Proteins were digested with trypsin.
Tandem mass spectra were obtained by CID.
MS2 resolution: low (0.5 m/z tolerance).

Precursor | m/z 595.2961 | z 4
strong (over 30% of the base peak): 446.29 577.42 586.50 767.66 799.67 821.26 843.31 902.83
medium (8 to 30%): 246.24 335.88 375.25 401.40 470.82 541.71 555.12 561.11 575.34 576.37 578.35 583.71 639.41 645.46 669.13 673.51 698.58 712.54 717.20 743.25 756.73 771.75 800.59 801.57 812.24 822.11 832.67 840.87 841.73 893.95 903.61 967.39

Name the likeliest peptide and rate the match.
LVRDDVFTSVHIEEYEAEAR (99%)

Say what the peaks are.
* 246.24 = y2+
* 375.25 = y3+
* 446.29 = y4+
* 561.11 = y14+++
* 575.34 = y5+
* 673.51 = y11++
* 698.58 = b6+
* 756.73 = b13++
* 767.66 = y13++
* 821.26 = b14++
* 840.87 = y14++
* 902.83 = b15++
* 967.39 = b16++

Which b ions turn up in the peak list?
b6, b13, b14, b15 and b16.

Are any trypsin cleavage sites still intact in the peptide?
Missed cleavage count: 1; located after R3.

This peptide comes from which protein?
DNA-directed RNA polymerase subunit beta (rpoB, A0A1M5ZRY5, Butyrivibrio fibrisolvens), residues 803 to 822.

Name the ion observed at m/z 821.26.
Ion: b14++. m/z: 821.26. Corresponds to the first 14 residues (LVRDDVFTSVHIEE), charge 2+.